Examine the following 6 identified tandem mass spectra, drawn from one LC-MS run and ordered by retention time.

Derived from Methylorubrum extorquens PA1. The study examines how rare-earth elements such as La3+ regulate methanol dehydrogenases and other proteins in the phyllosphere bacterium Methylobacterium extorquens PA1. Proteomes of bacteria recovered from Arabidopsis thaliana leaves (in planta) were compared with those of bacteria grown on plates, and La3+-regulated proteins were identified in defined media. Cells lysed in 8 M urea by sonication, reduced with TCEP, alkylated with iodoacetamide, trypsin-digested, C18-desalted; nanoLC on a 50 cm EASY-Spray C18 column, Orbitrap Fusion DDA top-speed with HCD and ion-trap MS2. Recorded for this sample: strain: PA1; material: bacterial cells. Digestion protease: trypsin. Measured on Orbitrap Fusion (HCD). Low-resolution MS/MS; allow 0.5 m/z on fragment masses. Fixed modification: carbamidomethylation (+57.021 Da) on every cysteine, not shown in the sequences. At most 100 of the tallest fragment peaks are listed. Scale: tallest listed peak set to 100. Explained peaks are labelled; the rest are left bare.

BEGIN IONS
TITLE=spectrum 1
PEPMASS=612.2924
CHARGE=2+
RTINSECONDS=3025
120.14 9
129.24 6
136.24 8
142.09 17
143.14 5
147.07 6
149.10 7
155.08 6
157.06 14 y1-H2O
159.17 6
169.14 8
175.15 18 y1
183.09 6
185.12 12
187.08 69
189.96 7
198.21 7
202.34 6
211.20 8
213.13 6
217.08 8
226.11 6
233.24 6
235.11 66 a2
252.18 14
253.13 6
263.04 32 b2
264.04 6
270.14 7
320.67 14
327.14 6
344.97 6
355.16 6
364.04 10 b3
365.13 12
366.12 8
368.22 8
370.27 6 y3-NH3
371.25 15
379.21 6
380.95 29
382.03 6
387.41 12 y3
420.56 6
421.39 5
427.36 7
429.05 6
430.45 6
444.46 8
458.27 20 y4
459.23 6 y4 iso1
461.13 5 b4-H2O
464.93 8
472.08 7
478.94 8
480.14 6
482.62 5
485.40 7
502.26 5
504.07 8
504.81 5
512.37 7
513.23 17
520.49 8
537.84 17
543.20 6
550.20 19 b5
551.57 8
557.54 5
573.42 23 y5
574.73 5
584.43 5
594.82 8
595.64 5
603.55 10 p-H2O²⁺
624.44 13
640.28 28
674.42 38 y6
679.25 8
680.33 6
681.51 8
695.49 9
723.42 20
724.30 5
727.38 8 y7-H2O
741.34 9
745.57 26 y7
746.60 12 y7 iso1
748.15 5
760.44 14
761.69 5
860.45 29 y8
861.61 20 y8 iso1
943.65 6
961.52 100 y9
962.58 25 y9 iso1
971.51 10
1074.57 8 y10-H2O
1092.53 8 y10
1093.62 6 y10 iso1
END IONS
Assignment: MMTDATDALVR
Match probability: 0.99
Formula: C49H86N14O18S2
Precursor error: +1.3 ppm
Intensity explained: 42%
Neutral mass: 1222.570 Da
Residues the ladder does not order: L9-V10

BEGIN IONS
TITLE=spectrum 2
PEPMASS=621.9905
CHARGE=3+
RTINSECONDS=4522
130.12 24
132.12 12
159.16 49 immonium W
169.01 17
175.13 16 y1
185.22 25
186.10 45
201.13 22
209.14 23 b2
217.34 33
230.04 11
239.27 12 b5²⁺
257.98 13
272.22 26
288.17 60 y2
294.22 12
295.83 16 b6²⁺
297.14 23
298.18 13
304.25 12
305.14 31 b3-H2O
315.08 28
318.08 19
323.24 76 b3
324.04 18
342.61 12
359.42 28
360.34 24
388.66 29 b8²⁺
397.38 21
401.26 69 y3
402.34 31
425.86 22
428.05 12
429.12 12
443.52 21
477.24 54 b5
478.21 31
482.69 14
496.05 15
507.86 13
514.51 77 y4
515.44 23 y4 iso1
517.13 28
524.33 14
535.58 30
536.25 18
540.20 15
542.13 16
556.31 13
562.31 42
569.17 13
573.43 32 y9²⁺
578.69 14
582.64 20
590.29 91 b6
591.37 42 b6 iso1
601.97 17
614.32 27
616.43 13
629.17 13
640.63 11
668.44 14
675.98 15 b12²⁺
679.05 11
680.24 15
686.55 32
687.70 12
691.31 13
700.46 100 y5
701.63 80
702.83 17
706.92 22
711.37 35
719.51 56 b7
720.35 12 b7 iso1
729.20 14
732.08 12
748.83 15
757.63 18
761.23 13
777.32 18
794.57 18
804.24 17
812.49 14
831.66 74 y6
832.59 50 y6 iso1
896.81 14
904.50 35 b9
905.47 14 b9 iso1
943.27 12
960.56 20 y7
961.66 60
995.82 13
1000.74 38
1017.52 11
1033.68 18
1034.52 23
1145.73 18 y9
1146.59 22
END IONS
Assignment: HANPGLEGQEMWLILR
Match probability: 0.99
Formula: C83H130N24O23S
Precursor error: +1.9 ppm
Intensity explained: 42%
Neutral mass: 1862.950 Da
Residues the ladder does not order: H1-A2, P4-G5

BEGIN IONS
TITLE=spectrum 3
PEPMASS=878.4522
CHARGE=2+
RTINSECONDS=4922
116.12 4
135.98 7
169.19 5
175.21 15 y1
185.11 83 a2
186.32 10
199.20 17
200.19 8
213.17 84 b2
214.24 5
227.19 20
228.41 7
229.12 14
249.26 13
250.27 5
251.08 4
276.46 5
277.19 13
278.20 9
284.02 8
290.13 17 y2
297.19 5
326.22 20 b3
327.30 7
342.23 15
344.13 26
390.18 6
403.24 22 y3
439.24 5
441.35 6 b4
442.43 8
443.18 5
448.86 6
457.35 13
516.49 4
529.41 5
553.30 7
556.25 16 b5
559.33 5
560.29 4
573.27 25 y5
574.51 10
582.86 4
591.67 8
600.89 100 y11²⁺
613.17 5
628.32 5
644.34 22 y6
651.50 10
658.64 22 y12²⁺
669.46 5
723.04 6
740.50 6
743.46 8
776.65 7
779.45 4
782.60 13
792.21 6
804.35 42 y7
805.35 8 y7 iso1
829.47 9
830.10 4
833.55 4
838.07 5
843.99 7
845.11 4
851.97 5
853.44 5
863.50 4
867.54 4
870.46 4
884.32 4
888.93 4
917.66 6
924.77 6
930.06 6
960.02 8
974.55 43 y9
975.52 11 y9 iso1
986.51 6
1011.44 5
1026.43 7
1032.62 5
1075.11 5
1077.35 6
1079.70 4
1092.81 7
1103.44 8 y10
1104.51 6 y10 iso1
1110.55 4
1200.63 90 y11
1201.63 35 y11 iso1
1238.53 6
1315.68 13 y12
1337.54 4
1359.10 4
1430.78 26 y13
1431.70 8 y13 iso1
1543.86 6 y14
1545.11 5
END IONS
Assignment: VLLDDPEGLCAGLIDR
Match probability: 0.99
Formula: C75H126N20O26S
Precursor error: +1.5 ppm
Intensity explained: 58%
Neutral mass: 1754.890 Da
Residues the ladder does not order: V1-L2, G8-L9, G12-L13

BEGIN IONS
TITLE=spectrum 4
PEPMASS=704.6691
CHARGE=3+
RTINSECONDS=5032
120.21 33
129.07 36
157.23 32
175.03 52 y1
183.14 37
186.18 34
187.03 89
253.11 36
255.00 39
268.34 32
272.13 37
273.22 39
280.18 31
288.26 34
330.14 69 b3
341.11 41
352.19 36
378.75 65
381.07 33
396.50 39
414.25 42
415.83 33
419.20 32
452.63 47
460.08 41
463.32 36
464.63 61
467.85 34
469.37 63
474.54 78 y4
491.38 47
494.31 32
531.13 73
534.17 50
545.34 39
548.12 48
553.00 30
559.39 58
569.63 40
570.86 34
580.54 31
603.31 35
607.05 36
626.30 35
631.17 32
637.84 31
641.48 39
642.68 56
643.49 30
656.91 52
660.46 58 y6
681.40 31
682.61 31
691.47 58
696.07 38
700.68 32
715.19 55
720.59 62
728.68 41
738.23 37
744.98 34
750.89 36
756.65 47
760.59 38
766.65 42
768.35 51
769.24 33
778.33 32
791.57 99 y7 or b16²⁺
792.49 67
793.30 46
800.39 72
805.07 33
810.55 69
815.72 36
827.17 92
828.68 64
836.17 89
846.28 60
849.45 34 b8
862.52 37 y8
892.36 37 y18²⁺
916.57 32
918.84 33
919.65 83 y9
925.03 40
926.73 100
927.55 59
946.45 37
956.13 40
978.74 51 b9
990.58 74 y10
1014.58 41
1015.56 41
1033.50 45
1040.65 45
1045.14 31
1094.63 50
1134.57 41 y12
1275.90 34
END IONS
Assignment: TLDITYAAESGAGAMEGALDR
Match probability: 0.99
Formula: C88H142N24O34S
Precursor error: +0.6 ppm
Intensity explained: 15%
Neutral mass: 2110.985 Da
Residues the ladder does not order: T1-D3, I4-A8, S10-G11, A14-M15, E16-G17, A18-D20

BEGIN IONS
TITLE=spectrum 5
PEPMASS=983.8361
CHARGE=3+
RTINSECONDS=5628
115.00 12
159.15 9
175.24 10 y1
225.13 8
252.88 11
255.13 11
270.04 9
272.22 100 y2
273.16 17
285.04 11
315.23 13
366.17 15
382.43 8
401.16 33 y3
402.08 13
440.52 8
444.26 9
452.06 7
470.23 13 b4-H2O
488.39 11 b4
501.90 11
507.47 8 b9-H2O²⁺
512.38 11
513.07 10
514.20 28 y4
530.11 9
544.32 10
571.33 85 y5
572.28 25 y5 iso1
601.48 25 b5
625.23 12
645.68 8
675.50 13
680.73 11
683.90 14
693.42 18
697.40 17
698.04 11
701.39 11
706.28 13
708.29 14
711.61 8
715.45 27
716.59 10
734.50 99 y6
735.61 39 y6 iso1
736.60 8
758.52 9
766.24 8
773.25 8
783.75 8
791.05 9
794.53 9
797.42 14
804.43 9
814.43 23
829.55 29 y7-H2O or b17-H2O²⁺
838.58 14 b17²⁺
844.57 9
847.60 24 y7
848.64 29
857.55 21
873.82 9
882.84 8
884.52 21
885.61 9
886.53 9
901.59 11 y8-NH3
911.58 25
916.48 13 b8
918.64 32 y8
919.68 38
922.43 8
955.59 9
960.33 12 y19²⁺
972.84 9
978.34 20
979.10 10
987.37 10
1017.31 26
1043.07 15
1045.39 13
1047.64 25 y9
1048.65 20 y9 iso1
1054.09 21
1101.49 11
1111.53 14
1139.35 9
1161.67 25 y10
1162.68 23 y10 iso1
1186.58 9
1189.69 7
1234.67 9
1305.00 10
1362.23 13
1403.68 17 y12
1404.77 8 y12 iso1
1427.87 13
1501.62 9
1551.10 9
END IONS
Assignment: MKLDITTLDGGSAGSVELNEAIYGLEPR
Match probability: 0.99
Formula: C127H209N33O45S
Precursor error: +2.2 ppm
Intensity explained: 44%
Neutral mass: 2948.486 Da
Residues the ladder does not order: M1-D4, T6-L8, G10-V16

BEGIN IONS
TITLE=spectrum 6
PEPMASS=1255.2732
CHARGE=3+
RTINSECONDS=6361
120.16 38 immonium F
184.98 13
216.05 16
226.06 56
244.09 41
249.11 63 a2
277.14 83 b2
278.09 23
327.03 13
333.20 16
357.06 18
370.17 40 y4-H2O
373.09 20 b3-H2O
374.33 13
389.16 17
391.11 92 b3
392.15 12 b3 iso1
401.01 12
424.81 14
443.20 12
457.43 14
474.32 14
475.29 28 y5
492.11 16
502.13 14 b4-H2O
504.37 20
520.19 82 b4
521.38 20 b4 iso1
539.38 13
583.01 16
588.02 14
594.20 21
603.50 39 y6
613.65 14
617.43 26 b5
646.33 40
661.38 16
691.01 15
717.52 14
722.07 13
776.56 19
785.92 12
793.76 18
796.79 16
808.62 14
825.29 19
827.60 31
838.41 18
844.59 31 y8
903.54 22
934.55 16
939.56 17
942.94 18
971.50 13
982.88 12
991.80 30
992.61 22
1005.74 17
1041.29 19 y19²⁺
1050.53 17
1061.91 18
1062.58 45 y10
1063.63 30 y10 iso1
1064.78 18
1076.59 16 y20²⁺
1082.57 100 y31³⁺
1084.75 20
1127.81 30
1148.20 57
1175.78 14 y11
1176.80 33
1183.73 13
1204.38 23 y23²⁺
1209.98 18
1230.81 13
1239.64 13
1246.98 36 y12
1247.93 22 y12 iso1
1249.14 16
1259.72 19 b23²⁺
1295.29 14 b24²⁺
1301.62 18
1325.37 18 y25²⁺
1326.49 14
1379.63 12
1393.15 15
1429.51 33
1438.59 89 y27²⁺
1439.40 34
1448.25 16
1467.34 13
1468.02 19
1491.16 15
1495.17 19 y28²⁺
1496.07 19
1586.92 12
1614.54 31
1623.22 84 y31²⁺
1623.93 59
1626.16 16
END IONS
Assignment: FENEPGTNPEELIAAAHASCFTMALAFQLQSAGLK
Match probability: 0.99
Formula: C166H255N43O53S2
Precursor error: -1.2 ppm
Intensity explained: 45%
Neutral mass: 3762.798 Da
Residues the ladder does not order: F1-E2, G6-T7, P9-E10, E11-L12, I13-A15, H17-M23, A26-F27, Q28-L29, S31-K35